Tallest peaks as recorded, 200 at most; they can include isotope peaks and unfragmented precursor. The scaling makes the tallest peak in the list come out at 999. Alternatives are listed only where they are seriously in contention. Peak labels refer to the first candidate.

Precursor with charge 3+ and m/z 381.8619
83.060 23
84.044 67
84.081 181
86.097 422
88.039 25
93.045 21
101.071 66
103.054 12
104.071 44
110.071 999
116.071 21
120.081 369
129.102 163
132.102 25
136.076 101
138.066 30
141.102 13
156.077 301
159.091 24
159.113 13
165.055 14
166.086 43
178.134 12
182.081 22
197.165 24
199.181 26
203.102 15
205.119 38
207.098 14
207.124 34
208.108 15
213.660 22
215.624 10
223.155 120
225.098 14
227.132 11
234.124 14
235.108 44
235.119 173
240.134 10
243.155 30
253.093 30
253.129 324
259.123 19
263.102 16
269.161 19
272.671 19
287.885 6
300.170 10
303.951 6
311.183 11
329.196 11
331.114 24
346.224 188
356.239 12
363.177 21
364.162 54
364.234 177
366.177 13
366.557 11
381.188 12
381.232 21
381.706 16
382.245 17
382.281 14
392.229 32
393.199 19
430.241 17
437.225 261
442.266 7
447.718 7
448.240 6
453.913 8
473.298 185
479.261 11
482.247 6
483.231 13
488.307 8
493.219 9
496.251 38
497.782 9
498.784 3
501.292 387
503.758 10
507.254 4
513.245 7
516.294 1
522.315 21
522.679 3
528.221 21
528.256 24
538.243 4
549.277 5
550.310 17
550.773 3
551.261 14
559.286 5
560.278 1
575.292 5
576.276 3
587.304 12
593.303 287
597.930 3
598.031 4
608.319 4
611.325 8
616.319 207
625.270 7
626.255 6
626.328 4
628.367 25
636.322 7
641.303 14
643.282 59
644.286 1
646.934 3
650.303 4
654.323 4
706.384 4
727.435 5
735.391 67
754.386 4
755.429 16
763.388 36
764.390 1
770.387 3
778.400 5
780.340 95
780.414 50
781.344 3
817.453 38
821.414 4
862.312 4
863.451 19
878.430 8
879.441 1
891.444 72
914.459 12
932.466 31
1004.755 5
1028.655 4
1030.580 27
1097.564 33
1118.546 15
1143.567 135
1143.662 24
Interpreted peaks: 156.08 (y1+) | 253.13 (y2+) | 528.26 (y4+) | 643.28 (y5+) | 780.34 (y6+) | 503.76 (y8++) | 364.23 (b3+) | 501.29 (b4+) | 616.32 (b5+) | 763.39 (b6+) | 891.44 (b7+) | 138.07 (y1-H2O+) | 235.12 (y2-H2O+) | 363.18 (y3-H2O+) | 364.16 (y3-NH3+) | 625.27 (y5-H2O+) | 626.26 (y5-NH3+) | 346.22 (b3-H2O+) | 437.23 (b7-H2O++) | 223.16 (a2+) | 473.30 (a4+) | 735.39 (a6+) | 863.45 (a7+) | 1143.57 (precursor+) | 225.10 (internal-HD-CO) | 235.11 (internal-DF-CO) | 253.09 (internal-HD) | 263.10 (internal-DF) | 366.18 (internal-IHD) | 479.26 (internal-IIHD) | 513.25 (internal-IHDF) | 528.22 (internal-HDFQ) | 84.04 (imm. Q-NH3) | 86.10 (imm. L/I) | 88.04 (imm. D) | 101.07 (imm. Q) | 110.07 (imm. H) | 120.08 (imm. F) | 644.29 (y5+ iso1) | 764.39 (b6+ iso1) | 781.34 (y6+ iso1)
Rank 1: HIIHDFQPH
Est. probability: 0.99
PTMs: none
Precursor mass error: +1.5 ppm
Intensity explained: 70%
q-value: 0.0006
Precursor neutral mass: 1142.564 Da

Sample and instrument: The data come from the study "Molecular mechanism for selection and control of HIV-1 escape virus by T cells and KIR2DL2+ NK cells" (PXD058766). The study's record names Homo sapiens and Human immunodeficiency virus 1. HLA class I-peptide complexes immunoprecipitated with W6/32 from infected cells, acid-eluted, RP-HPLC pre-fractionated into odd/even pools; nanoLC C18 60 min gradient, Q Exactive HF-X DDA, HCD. The sample: strain: CD4.221-C*12:02; material: B lymphoblastoid cells; treatment: HIV-1 NL4-3 PolV472A infection; genotype: virus Pol V472A mutant; time: 3 days post infection; extract: HLA class I peptides (W6/32 immunoprecipitation); fraction: odd fraction pool. No enzymatic digestion preceded the measurement of these peptides.